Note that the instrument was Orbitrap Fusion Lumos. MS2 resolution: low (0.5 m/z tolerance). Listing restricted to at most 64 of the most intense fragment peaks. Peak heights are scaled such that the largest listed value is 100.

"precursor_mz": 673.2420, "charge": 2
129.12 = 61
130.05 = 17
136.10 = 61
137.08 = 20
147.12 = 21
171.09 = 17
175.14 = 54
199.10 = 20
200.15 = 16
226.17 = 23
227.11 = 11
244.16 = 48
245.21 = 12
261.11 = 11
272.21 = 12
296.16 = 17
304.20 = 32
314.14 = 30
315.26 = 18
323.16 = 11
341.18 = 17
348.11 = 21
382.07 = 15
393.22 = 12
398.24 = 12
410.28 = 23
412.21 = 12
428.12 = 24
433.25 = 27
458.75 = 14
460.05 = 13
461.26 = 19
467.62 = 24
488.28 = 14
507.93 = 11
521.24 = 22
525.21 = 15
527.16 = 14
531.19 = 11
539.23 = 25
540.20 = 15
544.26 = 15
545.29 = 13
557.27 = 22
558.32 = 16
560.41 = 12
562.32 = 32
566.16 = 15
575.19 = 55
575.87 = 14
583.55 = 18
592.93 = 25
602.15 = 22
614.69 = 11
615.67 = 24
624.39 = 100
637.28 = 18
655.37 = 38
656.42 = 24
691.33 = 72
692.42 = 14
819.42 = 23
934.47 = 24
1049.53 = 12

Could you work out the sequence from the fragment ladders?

Given a precursor m/z of 673.2420 and a charge of 2+, the neutral mass equals 1344.469 Da.

Take water plus a proton (19.018) as the start and read the y series from the C-terminus:
y1 175.14: +156.12 = R
y2 304.20: +129.06 = E
y3 433.25: +129.05 = E
y4 562.32: +129.07 = E
y5 691.33: +129.01 = E
y6 819.42: +128.09 = K/Q
y7 934.47: +115.05 = D
y8 1049.53: +115.06 = D
Between the last y ion and the whole peptide (MH+): 295.95 = a gap, not read here

b ladder, read from the N-terminal end, beginning with a proton (1.007):
b? 412.21: +411.20 = a gap, not read here
b? 527.16: +114.95 = D
b? 655.37: +128.21 = K/Q

So far the sequence reads [gap 295.95]DD(K/Q)EEEER, with masses in place of the unread parts.

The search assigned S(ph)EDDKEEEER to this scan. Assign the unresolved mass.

- S(ph)E: calculated 296.041, observed 295.95
The whole peptide comes to 1344.472 Da, against 1344.469 measured.

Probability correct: 0.99
Peak annotations:
624.39,parent-H3PO4++
691.33,y5
175.14,y1
655.37,b5
562.32,y4
304.20,y2
314.14,b3-H3PO4
433.25,y3
934.47,y7
819.42,y6
410.28,y6++
557.27,b5-H3PO4
199.10,b2-H3PO4
637.28,b5-H2O
544.26,y4-H2O
692.42,y5 isotope
527.16,b4
1049.53,y8
412.21,b3